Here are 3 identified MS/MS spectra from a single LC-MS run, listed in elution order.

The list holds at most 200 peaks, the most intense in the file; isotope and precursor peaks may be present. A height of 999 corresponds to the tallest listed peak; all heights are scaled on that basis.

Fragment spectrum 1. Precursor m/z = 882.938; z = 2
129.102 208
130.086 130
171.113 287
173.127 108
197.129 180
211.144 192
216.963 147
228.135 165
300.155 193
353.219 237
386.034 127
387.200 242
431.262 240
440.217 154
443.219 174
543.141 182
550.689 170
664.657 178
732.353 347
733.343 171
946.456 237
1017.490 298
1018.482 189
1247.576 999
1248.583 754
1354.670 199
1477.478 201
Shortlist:
* LGFSITEAVDGEDGLNK - highly likely
Theoretical neutral mass: 1763.8578 Da
Species: Helicobacter pylori
Order taken from the database: L1-G2, F3-I5, T6-E7, V9-D10, G11-D13, G14-K17
Annotation: 431.26 y4; 732.35 y7; 946.46 y9; 1017.49 y10; 1247.58 y12; 171.11 b2; 129.10 y1-18; 130.09 y1-17; 387.20 b4-18; 228.14 internal-LN; 300.16 internal-EAV; 1018.48 y10 iso1; 1248.58 y12 iso1

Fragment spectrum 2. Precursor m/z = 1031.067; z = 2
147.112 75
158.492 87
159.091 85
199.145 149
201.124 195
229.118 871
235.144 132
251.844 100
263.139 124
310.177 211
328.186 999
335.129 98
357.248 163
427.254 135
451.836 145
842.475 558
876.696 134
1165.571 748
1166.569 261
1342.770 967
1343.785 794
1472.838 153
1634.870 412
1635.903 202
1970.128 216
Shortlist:
* EVVVYEPNLFQATITPLK - highly likely
Theoretical neutral mass: 2060.1194 Da
Species: Helicobacter pylori
Order taken from the database: E1-V2, Y5-E6, P7-T15, P16-L17
Annotation: 147.11 y1; 357.25 y3; 1342.77 y12; 1634.87 y14; 229.12 b2; 328.19 b3; 427.25 b4; 310.18 b3-18; 201.12 a2; 199.15 internal-VV; 235.14 internal-VY-28; 263.14 internal-VY; 1343.79 y12 iso1

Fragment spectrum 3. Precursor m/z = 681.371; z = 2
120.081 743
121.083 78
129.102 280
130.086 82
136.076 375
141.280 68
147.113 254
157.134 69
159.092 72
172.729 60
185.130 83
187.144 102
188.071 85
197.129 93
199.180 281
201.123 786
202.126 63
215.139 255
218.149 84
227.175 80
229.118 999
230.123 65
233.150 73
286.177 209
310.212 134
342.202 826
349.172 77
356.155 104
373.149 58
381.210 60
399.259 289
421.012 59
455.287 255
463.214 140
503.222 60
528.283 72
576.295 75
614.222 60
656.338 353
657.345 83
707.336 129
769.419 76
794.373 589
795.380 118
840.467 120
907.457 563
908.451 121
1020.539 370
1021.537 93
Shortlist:
* DLIIISMLNSDK - almost certain
Theoretical neutral mass: 1360.7272 Da
Order taken from the database: D1-L2, S10-D11
Annotation: 147.11 y1; 349.17 y3; 463.21 y4; 576.30 y5; 707.34 y6; 794.37 y7; 907.46 y8; 1020.54 y9; 229.12 b2; 342.20 b3; 455.29 b4; 129.10 y1-18; 130.09 y1-17; 201.12 a2; 199.18 internal-LI-28; 227.18 internal-LI; 202.13 a2 iso1; 230.12 b2 iso1; 795.38 y7 iso1; 908.45 y8 iso1; 1021.54 y9 iso1

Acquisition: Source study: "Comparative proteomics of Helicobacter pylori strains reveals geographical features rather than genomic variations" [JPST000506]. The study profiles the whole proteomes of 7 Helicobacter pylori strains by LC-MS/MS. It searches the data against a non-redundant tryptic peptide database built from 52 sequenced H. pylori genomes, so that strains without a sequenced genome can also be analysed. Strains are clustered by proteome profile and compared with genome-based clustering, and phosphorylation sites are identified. Conditions of this sample: organism: Helicobacter pylori. The enzyme used for digestion was trypsin.